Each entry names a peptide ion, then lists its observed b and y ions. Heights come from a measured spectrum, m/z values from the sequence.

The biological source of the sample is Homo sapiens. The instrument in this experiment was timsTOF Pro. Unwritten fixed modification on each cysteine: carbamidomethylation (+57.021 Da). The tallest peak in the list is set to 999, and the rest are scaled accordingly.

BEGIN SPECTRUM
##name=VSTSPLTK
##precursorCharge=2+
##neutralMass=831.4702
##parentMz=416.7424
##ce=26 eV
|peak|MZ|RelativeIntensity|ion|
|---|---|---|---|
|1|361.245|393|y3+|
|2|458.297|999|y4+|
|3|545.329|435|y5+|
|4|646.377|273|y6+|
|5|733.409|980|y7+|
END SPECTRUM

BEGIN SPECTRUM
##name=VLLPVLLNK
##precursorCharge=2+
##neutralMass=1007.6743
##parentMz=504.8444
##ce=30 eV
|peak|MZ|RelativeIntensity|ion|
|---|---|---|---|
|1|261.156|602|y2+|
|2|374.240|666|y3+|
|3|423.297|476|b4+|
|4|487.324|999|y4+|
|5|586.392|587|y5+|
|6|683.445|936|y6+|
|7|796.529|682|y7+|
|8|909.613|491|y8+|
END SPECTRUM

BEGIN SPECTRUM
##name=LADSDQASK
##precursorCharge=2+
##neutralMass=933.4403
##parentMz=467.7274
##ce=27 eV
|peak|MZ|RelativeIntensity|ion|
|---|---|---|---|
|1|234.145|742|y2+|
|2|433.241|497|y4+|
|3|635.299|406|y6+|
|4|701.310|433|b7+|
|5|750.326|999|y7+|
|6|821.364|358|y8+|
END SPECTRUM

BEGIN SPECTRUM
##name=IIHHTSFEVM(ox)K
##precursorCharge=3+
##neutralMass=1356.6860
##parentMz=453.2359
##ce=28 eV
|peak|MZ|RelativeIntensity|ion|
|---|---|---|---|
|1|227.175|999|b2+|
|2|251.150|387|b4++|
|3|294.148|321|y2+|
|4|364.234|459|b3+|
|5|393.217|318|y3+|
|6|501.293|272|b4+|
|7|522.259|368|y4+|
|8|566.266|390|y9++|
|9|602.341|517|b5+|
|10|669.328|337|y5+|
|11|689.373|42|b6+|
|12|756.360|394|y6+|
|13|857.407|199|y7+|
|14|965.484|100|b8+|
|15|994.466|256|y8+|
END SPECTRUM

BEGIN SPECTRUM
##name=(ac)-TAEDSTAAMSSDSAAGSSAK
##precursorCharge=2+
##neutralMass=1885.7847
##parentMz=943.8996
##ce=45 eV
|peak|MZ|RelativeIntensity|ion|
|---|---|---|---|
|1|449.235|494|y5+|
|2|459.172|354|b4+|
|3|520.273|999|y6+|
|4|546.204|359|b5+|
|5|591.310|584|y7+|
|6|678.342|230|y8+|
|7|718.289|241|b7+|
|8|789.326|517|b8+|
|9|793.369|539|y9+|
|10|880.401|185|y10+|
|11|920.367|286|b9+|
|12|967.433|517|y11+|
|13|1007.399|589|b10+|
|14|1098.473|460|y12+|
|15|1169.510|359|y13+|
|16|1240.547|556|y14+|
|17|1341.595|382|y15+|
END SPECTRUM

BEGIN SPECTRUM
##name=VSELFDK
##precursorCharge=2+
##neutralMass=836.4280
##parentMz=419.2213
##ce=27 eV
|peak|MZ|RelativeIntensity|ion|
|---|---|---|---|
|1|262.140|294|y2+|
|2|409.208|285|y3+|
|3|522.292|260|y4+|
|4|651.335|223|y5+|
|5|738.367|999|y6+|
END SPECTRUM

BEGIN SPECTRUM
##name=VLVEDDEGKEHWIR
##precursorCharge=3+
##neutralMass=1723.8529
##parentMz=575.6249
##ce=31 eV
|peak|MZ|RelativeIntensity|ion|
|---|---|---|---|
|1|288.203|469|y2+|
|2|434.743|445|y6++|
|3|463.254|698|y7++|
|4|474.282|550|y3+|
|5|527.775|540|y8++|
|6|557.767|210|b10++|
|7|585.289|679|y9++|
|8|611.341|999|y4+|
|9|642.802|559|y10++|
|10|707.323|932|y11++|
|11|740.384|502|y5+|
|12|756.857|879|y12++|
|13|813.400|531|y13++|
|14|868.479|387|y6+|
|15|925.500|750|y7+|
|16|1054.543|234|y8+|
|17|1169.570|540|y9+|
|18|1284.597|440|y10+|
|19|1413.639|277|y11+|
END SPECTRUM

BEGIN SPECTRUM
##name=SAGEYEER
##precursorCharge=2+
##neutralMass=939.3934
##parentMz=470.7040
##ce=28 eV
|peak|MZ|RelativeIntensity|ion|
|---|---|---|---|
|1|304.162|999|y2+|
|2|433.204|574|y3+|
|3|596.267|673|y4+|
|4|725.310|510|y5+|
|5|782.332|992|y6+|
END SPECTRUM

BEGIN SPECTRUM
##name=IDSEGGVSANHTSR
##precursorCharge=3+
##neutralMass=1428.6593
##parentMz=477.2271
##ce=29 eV
|peak|MZ|RelativeIntensity|ion|
|---|---|---|---|
|1|262.151|547|y2+|
|2|363.199|437|y3+|
|3|386.688|457|y7++|
|4|464.733|648|y9++|
|5|493.244|613|y10++|
|6|500.258|367|y4+|
|7|614.300|442|y5+|
|8|685.338|562|y6+|
|9|772.370|999|y7+|
|10|871.438|527|y8+|
|11|928.460|381|y9+|
|12|985.481|924|y10+|
|13|1114.524|331|y11+|
END SPECTRUM

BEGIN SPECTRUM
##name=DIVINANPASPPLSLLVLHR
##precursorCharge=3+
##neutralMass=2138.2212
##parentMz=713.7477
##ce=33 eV
|peak|MZ|RelativeIntensity|ion|
|---|---|---|---|
|1|328.187|728|b3+|
|2|441.271|483|b4+|
|3|524.330|688|y4+|
|4|572.864|642|y10++|
|5|626.351|390|b6+|
|6|637.414|695|y5+|
|7|700.425|655|y13++|
|8|740.394|483|b7+|
|9|757.446|780|y14++|
|10|849.986|900|y16++|
|11|906.528|562|y17++|
|12|950.615|999|y8+|
|13|1047.667|245|y9+|
|14|1144.720|337|y10+|
|15|1231.752|258|y11+|
END SPECTRUM

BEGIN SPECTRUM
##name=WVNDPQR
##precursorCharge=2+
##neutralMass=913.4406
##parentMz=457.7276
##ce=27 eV
|peak|MZ|RelativeIntensity|ion|
|---|---|---|---|
|1|303.178|201|y2+|
|2|400.230|694|y3+|
|3|515.225|174|b4+|
|4|515.257|297|y4+|
|5|612.278|210|b5+|
|6|629.300|999|y5+|
|7|728.369|369|y6+|
|8|740.336|104|b6+|
END SPECTRUM

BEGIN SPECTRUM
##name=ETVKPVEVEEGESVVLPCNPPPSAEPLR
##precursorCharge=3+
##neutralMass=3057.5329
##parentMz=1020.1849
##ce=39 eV
|peak|MZ|RelativeIntensity|ion|
|---|---|---|---|
|1|385.256|512|y3+|
|2|458.261|247|b4+|
|3|482.267|641|y9++|
|4|514.298|55|y4+|
|5|570.793|247|b10++|
|6|599.304|598|b11++|
|7|667.830|530|y12++|
|8|724.372|999|y13++|
|9|769.420|339|y7+|
|10|806.409|586|b15++|
|11|862.951|456|b16++|
|12|866.473|271|y8+|
|13|963.526|444|y9+|
|14|1048.514|549|b19++|
|15|1077.569|314|y10+|
|16|1140.578|62|b10+|
|17|1334.652|654|y12+|
|18|1337.649|148|b25++|
|19|1447.736|154|y13+|
|20|1611.811|117|b15+|
END SPECTRUM

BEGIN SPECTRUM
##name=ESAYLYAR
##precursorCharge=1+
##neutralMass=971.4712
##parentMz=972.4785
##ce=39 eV
|peak|MZ|RelativeIntensity|ion|
|---|---|---|---|
|1|246.156|595|y2+|
|2|409.219|337|y3+|
|3|451.182|398|b4+|
|4|564.266|564|b5+|
|5|727.330|999|b6+|
END SPECTRUM